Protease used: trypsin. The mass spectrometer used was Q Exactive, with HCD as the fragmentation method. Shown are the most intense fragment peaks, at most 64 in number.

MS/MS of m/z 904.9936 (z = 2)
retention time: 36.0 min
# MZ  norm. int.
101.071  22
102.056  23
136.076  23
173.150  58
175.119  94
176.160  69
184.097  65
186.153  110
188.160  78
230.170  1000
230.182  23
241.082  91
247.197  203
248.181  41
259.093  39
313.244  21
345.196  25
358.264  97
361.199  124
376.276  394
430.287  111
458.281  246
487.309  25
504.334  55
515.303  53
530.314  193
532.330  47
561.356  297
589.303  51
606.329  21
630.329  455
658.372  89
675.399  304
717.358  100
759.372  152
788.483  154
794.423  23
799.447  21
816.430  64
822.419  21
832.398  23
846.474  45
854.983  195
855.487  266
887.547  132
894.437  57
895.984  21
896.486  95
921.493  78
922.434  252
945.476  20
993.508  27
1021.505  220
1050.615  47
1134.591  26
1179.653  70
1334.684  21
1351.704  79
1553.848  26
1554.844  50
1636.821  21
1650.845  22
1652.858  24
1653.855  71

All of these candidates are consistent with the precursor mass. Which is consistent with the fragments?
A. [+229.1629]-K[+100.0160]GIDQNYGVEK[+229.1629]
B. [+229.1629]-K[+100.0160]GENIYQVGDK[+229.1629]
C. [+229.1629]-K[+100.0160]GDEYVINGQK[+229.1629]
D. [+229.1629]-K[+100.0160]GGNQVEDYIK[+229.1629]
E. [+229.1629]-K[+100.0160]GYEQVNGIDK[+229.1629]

C fits best.

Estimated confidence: 90%
Matched peaks: {"101.071": "immonium Q", "102.056": "immonium E", "136.076": "immonium Y", "230.170": "whole tag", "358.264": "y_1-H2O", "376.276": "y_1", "430.287": "a_1", "458.281": "b_1", "487.309": "a_2", "504.334": "y_2", "515.303": "b_2", "561.356": "y_3", "630.329": "b_3", "658.372": "y_4-NH3", "675.399": "y_4", "717.358": "b_10++", "759.372": "b_4", "788.483": "y_5", "887.547": "y_6", "894.437": "a_5", "895.984": "prec-H2O++", "896.486": "prec-NH3++", "922.434": "b_5", "993.508": "a_6", "1021.505": "b_6", "1050.615": "y_7", "1134.591": "b_7", "1179.653": "y_8", "1334.684": "y_10-NH3", "1351.704": "y_10"}